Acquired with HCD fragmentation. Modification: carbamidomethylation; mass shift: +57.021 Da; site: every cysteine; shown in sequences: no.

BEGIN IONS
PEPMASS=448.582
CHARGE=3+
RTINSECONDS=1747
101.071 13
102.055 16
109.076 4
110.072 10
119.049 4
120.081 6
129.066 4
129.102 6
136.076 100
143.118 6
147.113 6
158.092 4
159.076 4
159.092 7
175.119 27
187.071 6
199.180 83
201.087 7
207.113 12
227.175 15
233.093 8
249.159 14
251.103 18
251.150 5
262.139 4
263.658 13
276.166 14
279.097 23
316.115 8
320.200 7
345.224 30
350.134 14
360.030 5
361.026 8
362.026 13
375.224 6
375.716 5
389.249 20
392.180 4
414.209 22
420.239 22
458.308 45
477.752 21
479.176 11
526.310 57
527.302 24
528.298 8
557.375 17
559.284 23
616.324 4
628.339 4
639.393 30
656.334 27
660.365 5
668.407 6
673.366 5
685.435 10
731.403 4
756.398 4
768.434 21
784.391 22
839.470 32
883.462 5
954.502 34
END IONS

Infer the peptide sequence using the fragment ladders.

The precursor appears at m/z 448.582 with charge 3+; its neutral mass is 1342.724 Da.

Here is the y series, read from the C-terminus and starting from water plus a proton (19.018):
y1 175.119: +156.101 = R
y2 276.166: +101.047 = T
y3 389.249: +113.083 = L/I
y4 526.310: +137.061 = H
y5 639.393: +113.083 = L/I
y6 768.434: +129.041 = E
y7 839.470: +71.036 = A
y8 954.502: +115.032 = D
Gap between the last y ion and the whole peptide (MH+): 389.23 = a gap that this step does not resolve

What the steps support is <389.23>DAELHLTR; they leave the rest open. I and L are not distinguished.

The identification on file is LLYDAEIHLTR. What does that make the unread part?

389.23 Da is LLY, whose residues add up to 389.231.
Total: 1342.725 Da calculated, 1342.724 Da from the precursor.

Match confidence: 99%
Identified fragments:
y1: 175.119
y2: 276.166
y3: 389.249
y4: 526.310
y4++: 263.658
y5: 639.393
y5++: 320.200
y6: 768.434
y7: 839.470
y7++: 420.239
y8: 954.502
y8++: 477.752
y9++: 559.284
b2: 227.175
y1-NH3: 158.092
y6-H2O++: 375.716
a2: 199.180
internal DA-CO: 159.076
internal DA: 187.071
internal AE: 201.087
internal YD-CO: 251.103
internal IH: 251.150
internal YD: 279.097
internal DAE: 316.115
internal YDA: 350.134
internal LYD: 392.180
internal YDAE: 479.176
Imm-E: 102.055
Imm-H: 110.072
Imm-Y: 136.076